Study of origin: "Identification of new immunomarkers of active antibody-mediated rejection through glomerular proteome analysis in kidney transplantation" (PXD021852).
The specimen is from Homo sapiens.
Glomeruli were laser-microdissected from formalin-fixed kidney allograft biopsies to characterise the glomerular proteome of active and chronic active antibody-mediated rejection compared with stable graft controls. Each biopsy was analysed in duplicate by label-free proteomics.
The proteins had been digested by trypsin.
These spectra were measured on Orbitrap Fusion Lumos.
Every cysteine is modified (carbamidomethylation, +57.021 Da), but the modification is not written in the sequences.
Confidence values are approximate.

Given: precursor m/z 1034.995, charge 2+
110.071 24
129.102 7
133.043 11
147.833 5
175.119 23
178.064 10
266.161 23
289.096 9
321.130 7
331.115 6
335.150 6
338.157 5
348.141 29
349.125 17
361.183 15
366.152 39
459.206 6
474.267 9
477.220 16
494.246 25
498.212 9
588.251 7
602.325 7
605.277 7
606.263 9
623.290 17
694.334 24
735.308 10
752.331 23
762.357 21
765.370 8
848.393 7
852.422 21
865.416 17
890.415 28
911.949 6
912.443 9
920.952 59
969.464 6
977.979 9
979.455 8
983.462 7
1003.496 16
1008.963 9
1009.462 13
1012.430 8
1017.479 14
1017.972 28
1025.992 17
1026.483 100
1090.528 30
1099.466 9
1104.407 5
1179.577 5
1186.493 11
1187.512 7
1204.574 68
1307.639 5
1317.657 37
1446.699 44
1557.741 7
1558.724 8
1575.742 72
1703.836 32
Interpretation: NNHKEEINSLQCQLGER
Posterior probability: 0.99
Runners-up: -
Molecular formula: C83H137N29O31S | Cleavages seen: 15 of 16 | Neutral mass: 2067.975 Da | Residues whose order the peaks leave open: G15-E16
Explained peaks:
110.071,imm H
133.043,imm C(cam)
175.119,y1
266.161,int HK
289.096,int QC
338.157,a3
348.141,b3-18
349.125,b3-17
361.183,y3
366.152,b3
474.267,y4
477.220,b4-17
494.246,b4
602.325,y5
605.277,b5-18
606.263,b5-17
623.290,b5
735.308,b6-17
752.331,b6
762.357,y6
848.393,b7-17
852.422,y14^2
865.416,b7
890.415,y7
911.949,y15-18^2
912.443,y15-17^2
920.952,y15^2
969.464,y16-17^2
977.979,y16^2
979.455,b8
1003.496,y8
1025.992,precursor-18^2
1026.483,precursor-17^2
1090.528,y9
1179.577,b10
1204.574,y10
1307.639,b11
1317.657,y11
1446.699,y12
1557.741,y13-18
1558.724,y13-17
1575.742,y13
1703.836,y14